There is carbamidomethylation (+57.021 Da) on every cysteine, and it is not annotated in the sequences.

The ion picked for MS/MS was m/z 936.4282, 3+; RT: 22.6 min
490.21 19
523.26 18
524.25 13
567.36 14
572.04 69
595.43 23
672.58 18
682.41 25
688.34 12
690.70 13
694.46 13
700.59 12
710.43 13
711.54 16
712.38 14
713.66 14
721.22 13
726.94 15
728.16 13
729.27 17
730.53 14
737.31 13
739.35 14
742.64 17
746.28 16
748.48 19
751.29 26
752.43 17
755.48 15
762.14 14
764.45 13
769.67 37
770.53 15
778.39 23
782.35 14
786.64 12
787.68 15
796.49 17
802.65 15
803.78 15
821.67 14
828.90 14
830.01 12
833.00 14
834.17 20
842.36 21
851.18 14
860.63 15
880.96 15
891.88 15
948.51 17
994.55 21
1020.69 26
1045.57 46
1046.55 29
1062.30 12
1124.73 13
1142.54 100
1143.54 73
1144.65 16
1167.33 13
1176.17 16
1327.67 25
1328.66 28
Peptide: AEGSLHSSPAGPSSSKGQPPAEEEEGER (good, 90%)
Mods: none | Intensity explained: 39% | Bonds covered: 10 of 27 | Observed mass: 2806.263 Da
Ions assigned: [(490.21, "y4"), (572.04, "y10^2+"), (595.43, "b6"), (682.41, "b7"), (748.48, "y6"), (769.67, "b17^2+"), (948.51, "y8"), (994.55, "b11"), (1045.57, "y9"), (1046.55, "y9 isotope"), (1142.54, "y10"), (1143.54, "y10 isotope"), (1327.67, "y12")]

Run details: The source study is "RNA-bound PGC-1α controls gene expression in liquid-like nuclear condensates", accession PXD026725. The sample was sourced from Mus musculus. Enzyme: trypsin. Fragment tolerance: 0.5 m/z.